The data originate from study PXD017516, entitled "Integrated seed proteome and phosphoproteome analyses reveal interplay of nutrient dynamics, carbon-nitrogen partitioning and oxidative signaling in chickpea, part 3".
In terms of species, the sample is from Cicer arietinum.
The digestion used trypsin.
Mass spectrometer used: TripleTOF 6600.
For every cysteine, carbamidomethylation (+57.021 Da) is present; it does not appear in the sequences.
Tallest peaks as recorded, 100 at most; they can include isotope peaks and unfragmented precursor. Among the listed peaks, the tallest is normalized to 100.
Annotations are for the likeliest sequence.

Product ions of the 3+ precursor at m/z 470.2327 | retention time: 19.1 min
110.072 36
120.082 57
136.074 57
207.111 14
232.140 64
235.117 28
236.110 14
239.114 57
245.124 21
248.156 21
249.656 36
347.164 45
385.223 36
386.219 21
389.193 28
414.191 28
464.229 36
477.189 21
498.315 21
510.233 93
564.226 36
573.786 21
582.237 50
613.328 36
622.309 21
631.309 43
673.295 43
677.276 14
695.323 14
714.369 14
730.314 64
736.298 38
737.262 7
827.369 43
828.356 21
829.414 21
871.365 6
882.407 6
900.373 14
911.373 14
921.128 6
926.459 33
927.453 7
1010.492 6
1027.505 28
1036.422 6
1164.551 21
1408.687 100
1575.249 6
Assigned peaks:
248.156,y2 +TK
385.223,y3 +H
249.656,y4++ +I
613.328,y5 +D
714.369,y6 +T
829.414,y7 +D
926.459,y8 +P
1027.505,y9 +T
1164.551,y10 +H
631.309,y11++ +P
245.124,b2 +FP
695.323,b6
911.373,b8 +TD
1010.492,y9-NH3
573.786,y10-H2O++
622.309,y11-H2O++
464.229,prec-H2O+++
1408.687,prec
110.072,immonium H
120.082,immonium F
Possible identities:
  FPHTPDTDIHTK - 99%
Formula: C63H93N17O20; Calculated mass: 1407.6783 Da; Precursor mass error: -1.4 ppm; Intensity explained: 42%; Bonds covered: 10 of 11; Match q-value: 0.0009; From protein: Glycosyltransferase (UGT71S1, A0A067XVB9); Position in protein: 44-55; Protein's organism: Cicer arietinum; Order not shown by the fragments: T11-K12